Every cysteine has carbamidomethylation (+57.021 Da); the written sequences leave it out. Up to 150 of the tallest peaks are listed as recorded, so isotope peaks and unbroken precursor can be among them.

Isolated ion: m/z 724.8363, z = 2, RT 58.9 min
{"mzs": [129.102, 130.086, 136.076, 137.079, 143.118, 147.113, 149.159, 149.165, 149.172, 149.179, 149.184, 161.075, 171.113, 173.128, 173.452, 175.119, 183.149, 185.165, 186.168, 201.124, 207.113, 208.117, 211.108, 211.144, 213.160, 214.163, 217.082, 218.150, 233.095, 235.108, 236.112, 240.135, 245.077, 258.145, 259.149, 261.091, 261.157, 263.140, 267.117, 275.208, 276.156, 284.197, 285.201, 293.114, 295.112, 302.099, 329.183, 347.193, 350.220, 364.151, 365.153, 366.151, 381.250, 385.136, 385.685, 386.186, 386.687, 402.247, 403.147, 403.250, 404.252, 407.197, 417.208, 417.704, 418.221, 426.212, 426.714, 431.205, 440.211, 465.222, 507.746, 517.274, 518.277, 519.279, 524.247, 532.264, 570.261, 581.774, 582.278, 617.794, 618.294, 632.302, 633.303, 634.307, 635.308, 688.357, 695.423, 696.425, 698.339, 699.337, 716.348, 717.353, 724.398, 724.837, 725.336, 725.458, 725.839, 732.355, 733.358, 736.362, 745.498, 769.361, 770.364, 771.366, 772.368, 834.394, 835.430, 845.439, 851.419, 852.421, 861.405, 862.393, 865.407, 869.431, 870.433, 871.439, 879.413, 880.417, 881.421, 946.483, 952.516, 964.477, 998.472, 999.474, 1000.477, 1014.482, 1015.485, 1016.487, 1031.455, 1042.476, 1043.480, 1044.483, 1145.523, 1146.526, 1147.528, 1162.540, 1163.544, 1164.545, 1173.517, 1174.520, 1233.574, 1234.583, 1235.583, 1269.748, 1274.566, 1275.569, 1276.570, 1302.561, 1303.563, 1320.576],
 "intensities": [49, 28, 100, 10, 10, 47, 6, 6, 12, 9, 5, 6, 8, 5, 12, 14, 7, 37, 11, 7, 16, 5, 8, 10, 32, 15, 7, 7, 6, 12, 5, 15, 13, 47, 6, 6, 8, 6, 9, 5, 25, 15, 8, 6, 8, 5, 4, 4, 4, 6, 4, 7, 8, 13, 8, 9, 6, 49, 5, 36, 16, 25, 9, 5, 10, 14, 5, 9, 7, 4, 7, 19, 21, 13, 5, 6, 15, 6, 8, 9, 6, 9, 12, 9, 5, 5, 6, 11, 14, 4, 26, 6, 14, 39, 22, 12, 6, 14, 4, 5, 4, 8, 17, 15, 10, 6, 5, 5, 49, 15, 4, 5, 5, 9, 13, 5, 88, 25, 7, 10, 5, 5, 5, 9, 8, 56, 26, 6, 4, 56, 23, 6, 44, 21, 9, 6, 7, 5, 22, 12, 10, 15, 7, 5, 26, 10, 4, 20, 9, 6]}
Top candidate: GGFRGGPSYYMEK
Conf.: 99%
Modifications: none | Formula: C65H93N17O19S | Calculated mass: 1447.6554 Da | Share of listed intensity explained: 51% | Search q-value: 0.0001
Explained peaks: 147.113 is y1, 276.156 is y2, 407.197 is y3, 570.261 is y4, 1031.455 is y9, 418.221 is b4, 532.264 is b6, 716.348 is b8, 879.413 is b9, 440.211 is b9^2, 1042.476 is b10, 1173.517 is b11, 1302.561 is b12, 129.102 is y1-H2O, 130.086 is y1-NH3, 258.145 is y2-H2O, 698.339 is b8-H2O, 861.405 is b9-H2O, 862.393 is b9-NH3, 431.205 is b9-H2O^2, 688.357 is a8, 851.419 is a9, 1014.482 is a10, 1145.523 is a11, 1274.566 is a12, 724.837 is prec^2, 136.076 is immonium Y, 137.079 is immonium Y 13C, 259.149 is y2-H2O 13C, 699.337 is b8-H2O 13C, 717.353 is b8 13C, 725.336 is prec^2 13C, 725.839 is prec^2 13C2, 852.421 is a9 13C, 880.417 is b9 13C, 881.421 is b9 13C2, 1015.485 is a10 13C, 1016.487 is a10 13C2, 1043.480 is b10 13C, 1044.483 is b10 13C2, 1146.526 is a11 13C, 1147.528 is a11 13C2, 1174.520 is b11 13C, 1275.569 is a12 13C, 1276.570 is a12 13C2, 1303.563 is b12 13C

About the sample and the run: Species sampled: Fusobacterium nucleatum subsp. nucleatum ATCC 23726. Sample conditions: strain: ATCC 23726; material: cells; genome: NZ_CP028109.1. Cleavage enzyme: trypsin. Mass spectrometer: Orbitrap Fusion. Fragmentation method: HCD.